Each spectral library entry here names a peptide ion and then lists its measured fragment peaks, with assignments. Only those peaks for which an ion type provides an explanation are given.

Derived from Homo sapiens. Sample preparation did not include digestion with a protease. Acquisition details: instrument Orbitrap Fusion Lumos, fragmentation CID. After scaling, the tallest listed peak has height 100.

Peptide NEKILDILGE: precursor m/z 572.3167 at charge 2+
205.081 18 y2
229.117 4 LD internal
244.092 4 b2
318.165 32 y3
342.201 4 ILD internal
431.248 17 y4
470.279 22 b8(2+)
485.271 5 b4
498.790 13 b9(2+)
546.276 75 y5
581.331 5 b5-NH3
598.355 100 b5
713.381 18 b6
772.443 7 y7
826.464 50 b7
900.537 21 y8
939.550 61 b8
996.572 17 b9
Est. probability: 0.99